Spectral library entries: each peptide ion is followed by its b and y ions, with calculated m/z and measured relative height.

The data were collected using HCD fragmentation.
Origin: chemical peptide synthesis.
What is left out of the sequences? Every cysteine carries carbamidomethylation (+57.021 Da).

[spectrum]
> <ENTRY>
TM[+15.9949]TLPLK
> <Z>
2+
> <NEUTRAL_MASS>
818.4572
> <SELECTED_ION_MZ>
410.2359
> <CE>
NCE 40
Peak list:
147.113 (693) = y1
249.090 (283) = b2
260.197 (231) = y2
350.138 (104) = b3
357.250 (999) = y3
470.334 (100) = y4
571.381 (63) = y5

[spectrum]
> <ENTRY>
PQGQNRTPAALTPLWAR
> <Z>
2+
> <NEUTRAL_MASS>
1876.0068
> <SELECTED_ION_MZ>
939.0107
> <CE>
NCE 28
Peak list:
175.119 (999) = y1
226.119 (295) = b2
283.140 (164) = b3
411.199 (133) = b4
432.235 (116) = y3
618.328 (300) = b12++
642.372 (487) = y5
666.855 (127) = b13++
681.343 (309) = b6
723.397 (241) = b14++
743.420 (127) = y6
782.390 (395) = b7
816.436 (103) = b15++
826.455 (159) = y15++
851.955 (141) = b16++
927.541 (152) = y8
950.480 (163) = b9
1021.517 (161) = b10
1095.631 (859) = y10
1134.601 (232) = b11
1196.679 (483) = y11
1235.649 (490) = b12
1445.786 (238) = b14
1702.902 (457) = b16

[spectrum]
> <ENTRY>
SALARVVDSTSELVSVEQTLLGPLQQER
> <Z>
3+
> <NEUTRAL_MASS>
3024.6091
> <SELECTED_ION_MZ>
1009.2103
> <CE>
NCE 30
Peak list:
159.076 (5) = b2
175.119 (42) = y1
272.160 (5) = b3
280.643 (4) = y4++
304.162 (31) = y2
343.198 (12) = b4
385.711 (13) = y6++
414.222 (13) = y7++
432.220 (61) = y3
470.764 (8) = y8++
499.299 (7) = b5
500.775 (5) = b10++
544.291 (11) = b11++
560.279 (50) = y4
598.367 (14) = b6
608.812 (96) = b12++
665.354 (115) = b13++
673.363 (9) = y5
697.436 (60) = b7
706.381 (14) = y12++
714.888 (65) = b14++
758.404 (41) = b15++
770.416 (413) = y6
799.431 (46) = y14++
807.938 (5) = b16++
812.462 (58) = b8
827.437 (999) = y7
872.460 (28) = b17++
899.495 (23) = b9
936.489 (16) = b18++
940.521 (343) = y8
987.013 (94) = b19++
1000.542 (38) = b10
1043.555 (11) = b20++
1053.605 (105) = y9
1087.574 (27) = b11
1154.653 (80) = y10
1216.617 (101) = b12
1282.711 (52) = y11
1329.701 (80) = b13
1411.754 (64) = y12
1428.769 (168) = b14
1510.822 (11) = y13
1515.801 (29) = b15
1597.854 (28) = y14
1614.870 (50) = b16
1743.912 (26) = b17